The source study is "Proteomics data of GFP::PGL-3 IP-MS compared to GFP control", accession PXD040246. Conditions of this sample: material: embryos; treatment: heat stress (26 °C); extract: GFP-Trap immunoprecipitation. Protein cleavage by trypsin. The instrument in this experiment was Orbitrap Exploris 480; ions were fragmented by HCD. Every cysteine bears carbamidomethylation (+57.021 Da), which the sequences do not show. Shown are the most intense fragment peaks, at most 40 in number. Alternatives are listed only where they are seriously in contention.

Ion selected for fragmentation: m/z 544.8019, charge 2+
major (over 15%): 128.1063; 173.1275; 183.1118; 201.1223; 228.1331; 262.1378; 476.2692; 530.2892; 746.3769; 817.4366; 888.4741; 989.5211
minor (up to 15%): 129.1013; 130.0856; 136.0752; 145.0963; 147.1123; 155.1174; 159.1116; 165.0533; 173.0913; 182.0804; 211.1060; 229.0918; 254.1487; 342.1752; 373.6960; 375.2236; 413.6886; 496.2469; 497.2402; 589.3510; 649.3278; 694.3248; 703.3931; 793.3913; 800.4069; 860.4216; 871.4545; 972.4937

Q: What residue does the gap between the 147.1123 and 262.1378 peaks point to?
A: The difference is 115.0255, which corresponds to aspartate (D), residue mass 115.0269.

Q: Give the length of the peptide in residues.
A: Residue count: 10.

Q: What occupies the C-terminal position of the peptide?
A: Lysine, written K.

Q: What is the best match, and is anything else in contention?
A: VTANNLTLDK
Confidence: 99%

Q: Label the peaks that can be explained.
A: 147.1123 is y1, 262.1378 is y2, 375.2236 is y3, 476.2692 is y4, 589.3510 is y5, 703.3931 is y6, 817.4366 is y7, 888.4741 is y8, 989.5211 is y9, 201.1223 is b2, 129.1013 is y1-H2O, 130.0856 is y1-NH3, 800.4069 is y7-NH3, 871.4545 is y8-NH3, 972.4937 is y9-NH3, 183.1118 is b2-H2O, 254.1487 is b3-H2O, 173.1275 is a2, 145.0963 is TA-CO internal, 173.0913 is TA internal, 228.1331 is NL internal, 229.0918 is NN internal, 342.1752 is NNL internal

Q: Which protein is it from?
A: Kinesin motor domain-containing protein (klp-18, G5EBX0), residues 591 to 600; number of other genes with the same peptide: 1.

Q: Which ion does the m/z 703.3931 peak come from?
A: m/z 703.3931 is labelled y6, which refers to the last 6 residues (NLTLDK), charge 1+.

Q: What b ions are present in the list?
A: b2.

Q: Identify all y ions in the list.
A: y1, y2, y3, y4, y5, y6, y7, y8 and y9.